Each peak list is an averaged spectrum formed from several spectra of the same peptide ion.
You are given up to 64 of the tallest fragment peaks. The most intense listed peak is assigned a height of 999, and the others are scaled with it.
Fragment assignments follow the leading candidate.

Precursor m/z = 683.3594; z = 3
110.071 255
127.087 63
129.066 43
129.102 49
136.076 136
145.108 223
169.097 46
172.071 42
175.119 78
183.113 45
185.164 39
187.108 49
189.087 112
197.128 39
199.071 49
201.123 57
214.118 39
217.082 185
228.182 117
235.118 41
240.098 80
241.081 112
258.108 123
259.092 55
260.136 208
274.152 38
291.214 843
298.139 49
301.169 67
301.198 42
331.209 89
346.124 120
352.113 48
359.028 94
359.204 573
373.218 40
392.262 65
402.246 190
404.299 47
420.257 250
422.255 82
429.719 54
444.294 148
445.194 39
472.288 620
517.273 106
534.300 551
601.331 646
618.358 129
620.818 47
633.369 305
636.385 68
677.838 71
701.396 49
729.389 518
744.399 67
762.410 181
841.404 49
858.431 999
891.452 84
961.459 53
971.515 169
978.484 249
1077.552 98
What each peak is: 145.108: intact tag; 169.097: internal VS-H2O; 187.108: internal VS; 189.087: internal SE-CO; 199.071: internal SE-H2O; 214.118: internal VN; 217.082: internal SE; 240.098: internal EQ-H2O; 241.081: internal EE-H2O; 258.108: internal EQ; 259.092: internal EE; 260.136: b1; 291.214: y1; 331.209: a2; 346.124: internal SEE; 359.204: b2; 402.246: y2-H2O; 420.257: y2; 444.294: a3; 445.194: internal VSEE; 472.288: b3; 517.273: y3-NH3; 534.300: y3; 601.331: b4; 633.369: y4; 701.396: a5; 729.389: b5; 744.399: y5-H2O; 762.410: y5; 841.404: b6-NH3; 858.431: b6; 891.452: y6; 961.459: y7-NH3; 971.515: b7; 978.484: y7; 1077.552: y8
Peptide call: (itraq4)-DVIEQEIVSEEVNEK(itraq4) - 0.99
Molecular formula: C82[13C]6H146N20[15N]2O33; Theoretical neutral mass: 2047.0565 Da; Intensity explained: 81%; Bonds covered: 14 of 14; Stretches of unproven order: none

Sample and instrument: This sample is of Plasmodium falciparum origin. The data were collected using HCD fragmentation.